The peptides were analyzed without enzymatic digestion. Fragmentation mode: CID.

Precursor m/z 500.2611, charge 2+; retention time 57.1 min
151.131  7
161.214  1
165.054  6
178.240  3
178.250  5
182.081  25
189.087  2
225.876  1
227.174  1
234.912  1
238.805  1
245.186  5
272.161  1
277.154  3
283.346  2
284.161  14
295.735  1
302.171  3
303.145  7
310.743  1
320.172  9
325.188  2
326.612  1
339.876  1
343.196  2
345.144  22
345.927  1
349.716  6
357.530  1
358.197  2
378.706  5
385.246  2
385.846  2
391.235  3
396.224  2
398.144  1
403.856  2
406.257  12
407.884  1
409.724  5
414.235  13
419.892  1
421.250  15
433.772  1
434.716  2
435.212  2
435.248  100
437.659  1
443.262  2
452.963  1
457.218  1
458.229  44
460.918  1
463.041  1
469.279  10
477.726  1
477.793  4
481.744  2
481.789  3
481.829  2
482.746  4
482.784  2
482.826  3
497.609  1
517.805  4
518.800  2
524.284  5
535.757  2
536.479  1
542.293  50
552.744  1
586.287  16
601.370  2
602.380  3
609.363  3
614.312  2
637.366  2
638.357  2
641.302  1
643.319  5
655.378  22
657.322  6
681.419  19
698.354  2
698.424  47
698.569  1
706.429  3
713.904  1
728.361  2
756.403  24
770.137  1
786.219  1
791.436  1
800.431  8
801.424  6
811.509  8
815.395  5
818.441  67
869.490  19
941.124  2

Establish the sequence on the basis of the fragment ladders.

For the precursor at m/z 500.2611 in charge state 2+, the neutral mass is 998.508 Da.

The y ladder begins at 19.018 (water plus a proton) and is read from the C-terminus:
y1 182.081: +163.063 = Y
y2 345.144: +163.063 = Y
y3 458.229: +113.085 = L/I
y4 586.287: +128.058 = Q
y5 657.322: +71.035 = A
y6 728.361: +71.039 = A
y7 815.395: +87.034 = S
Remainder from the last y ion to MH+: 184.12 = a gap, perhaps A + L/I

b series, N-terminal end first, starting from the mass of a proton (1.007):
b? 272.161: +271.154 = a gap that this step does not resolve
b? 343.196: +71.035 = A
b? 414.235: +71.039 = A
b? 542.293: +128.058 = Q
b? 655.378: +113.085 = L/I
b? 818.441: +163.063 = Y
Mass difference, last b ion to MH+ minus H2O: 163.06 = Y

From these steps alone: [184.12 Da]SAAQLYY. L stands for leucine or isoleucine, which have the same mass.

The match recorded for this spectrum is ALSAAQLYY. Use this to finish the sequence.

Gap 184.12 -> AL (184.121)
Peptide mass: 998.507 Da (calculated).

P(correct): 99%
Ions assigned: 182.081 y1+ +Y, 345.144 y2+ +Y, 458.229 y3+ +L, 586.287 y4+ +Q, 657.322 y5+ +A, 728.361 y6+ +A, 815.395 y7+ +S, 272.161 b3+ +ALS, 343.196 b4+ +A, 414.235 b5+ +A, 542.293 b6+ +Q, 655.378 b7+ +L, 818.441 b8+ +Y, 325.188 b4-H2O+, 396.224 b5-H2O+, 524.284 b6-H2O+, 637.366 b7-H2O+, 638.357 b7-NH3+, 800.431 b8-H2O+, 277.154 internal LY